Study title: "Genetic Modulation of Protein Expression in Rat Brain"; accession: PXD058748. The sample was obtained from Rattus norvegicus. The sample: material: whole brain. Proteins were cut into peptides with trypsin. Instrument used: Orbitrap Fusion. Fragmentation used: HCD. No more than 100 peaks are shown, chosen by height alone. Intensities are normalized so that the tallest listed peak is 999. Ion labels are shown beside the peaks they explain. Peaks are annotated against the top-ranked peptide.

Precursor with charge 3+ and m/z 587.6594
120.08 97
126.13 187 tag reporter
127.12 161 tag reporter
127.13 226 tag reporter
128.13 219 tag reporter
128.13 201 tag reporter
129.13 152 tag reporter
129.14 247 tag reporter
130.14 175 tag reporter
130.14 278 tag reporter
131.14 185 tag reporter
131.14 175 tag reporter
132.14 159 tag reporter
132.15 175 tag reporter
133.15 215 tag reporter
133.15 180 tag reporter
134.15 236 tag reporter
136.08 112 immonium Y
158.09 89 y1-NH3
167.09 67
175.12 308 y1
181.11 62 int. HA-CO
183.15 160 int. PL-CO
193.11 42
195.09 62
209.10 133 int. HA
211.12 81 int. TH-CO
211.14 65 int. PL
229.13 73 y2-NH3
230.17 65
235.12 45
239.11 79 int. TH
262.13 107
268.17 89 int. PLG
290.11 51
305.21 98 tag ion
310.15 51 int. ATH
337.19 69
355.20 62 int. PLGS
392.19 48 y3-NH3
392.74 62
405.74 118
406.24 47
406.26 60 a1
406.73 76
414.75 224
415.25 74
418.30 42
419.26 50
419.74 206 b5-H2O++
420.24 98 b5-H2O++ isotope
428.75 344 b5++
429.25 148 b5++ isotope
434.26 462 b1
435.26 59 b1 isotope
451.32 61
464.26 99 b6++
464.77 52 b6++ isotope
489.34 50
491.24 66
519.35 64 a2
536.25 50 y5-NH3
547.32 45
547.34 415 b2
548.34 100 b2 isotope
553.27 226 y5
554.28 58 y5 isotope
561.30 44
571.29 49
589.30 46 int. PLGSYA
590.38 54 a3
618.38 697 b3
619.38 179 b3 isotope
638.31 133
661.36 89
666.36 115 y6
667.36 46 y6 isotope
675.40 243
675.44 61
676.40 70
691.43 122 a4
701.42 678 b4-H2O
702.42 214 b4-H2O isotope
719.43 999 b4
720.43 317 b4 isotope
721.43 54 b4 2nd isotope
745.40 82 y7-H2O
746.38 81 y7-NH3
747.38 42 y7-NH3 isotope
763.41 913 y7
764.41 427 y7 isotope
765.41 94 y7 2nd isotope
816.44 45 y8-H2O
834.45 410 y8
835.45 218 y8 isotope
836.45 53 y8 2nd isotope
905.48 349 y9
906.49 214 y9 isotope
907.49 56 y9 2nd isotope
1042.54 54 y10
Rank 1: [TMTpro]-ELATHAAPLGSYAR (near certain, 99%)
Modifications: a TMTpro tag on the N-terminus | Chemical formula: C72[13C]7H126N20[15N]2O23 | Mass error: +1.2 ppm | Intensity explained: 86% | Bonds covered: 10 of 13 | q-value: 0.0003